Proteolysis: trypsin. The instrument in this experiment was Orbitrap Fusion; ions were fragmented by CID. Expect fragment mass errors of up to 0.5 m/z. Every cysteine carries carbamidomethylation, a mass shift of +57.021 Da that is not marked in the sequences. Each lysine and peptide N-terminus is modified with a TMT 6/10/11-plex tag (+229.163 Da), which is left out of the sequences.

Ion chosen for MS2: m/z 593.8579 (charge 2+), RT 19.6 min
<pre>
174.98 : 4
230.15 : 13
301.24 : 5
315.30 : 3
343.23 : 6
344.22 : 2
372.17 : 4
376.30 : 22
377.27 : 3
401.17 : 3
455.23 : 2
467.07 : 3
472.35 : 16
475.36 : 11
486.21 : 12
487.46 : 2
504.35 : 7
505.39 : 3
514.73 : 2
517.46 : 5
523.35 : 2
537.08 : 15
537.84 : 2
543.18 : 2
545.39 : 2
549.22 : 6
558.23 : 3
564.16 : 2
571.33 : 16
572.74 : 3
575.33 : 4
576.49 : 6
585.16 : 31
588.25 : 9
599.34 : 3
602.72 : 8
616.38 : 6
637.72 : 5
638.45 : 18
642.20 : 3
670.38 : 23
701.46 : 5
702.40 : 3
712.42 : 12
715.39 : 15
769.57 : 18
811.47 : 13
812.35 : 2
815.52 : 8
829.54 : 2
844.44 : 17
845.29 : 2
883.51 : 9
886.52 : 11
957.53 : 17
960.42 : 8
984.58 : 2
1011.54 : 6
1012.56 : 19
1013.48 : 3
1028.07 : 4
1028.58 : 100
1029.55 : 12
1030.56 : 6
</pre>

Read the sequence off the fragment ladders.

Precursor m/z 593.8579 at 2+ works out to 1185.701 Da neutral mass.

y series, read from the C-terminus, starting from water plus a proton (19.018):
y1 174.98: +155.96 = R
y? 616.38: +441.40 = residues not identified by this step
y? 715.39: +99.01 = V
y? 844.44: +129.05 = E
From the last y ion up to MH+: 342.27 = L/I with the terminal +229.16

b ladder (N-terminus first), start = proton (1.007):
b1 343.23: +342.22 = L/I with the terminal +229.16
b2 472.35: +129.12 = E
b3 571.33: +98.98 = V
b4 670.38: +99.05 = V
b5 769.57: +99.19 = V
b6 883.51: +113.94 = N
b7 1012.56: +129.05 = E
Remaining mass between the last b ion and MH+ - H2O: 156.14 = R

For the matched peptide, LEVVVNER, the calculated mass is 1185.692 Da. Caveat: nothing in these steps tells L from I.

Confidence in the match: confident
Interpreted peaks: 174.98 = y1; 616.38 = y5; 715.39 = y6; 844.44 = y7; 343.23 = b1; 472.35 = b2; 571.33 = b3; 670.38 = b4; 769.57 = b5; 883.51 = b6; 1012.56 = b7; 401.17 = y3-NH3; 599.34 = y5-NH3; 315.30 = a1; 984.58 = a7; 585.16 = precursor-H2O++; 845.29 = y7 isotope; 1013.48 = b7 isotope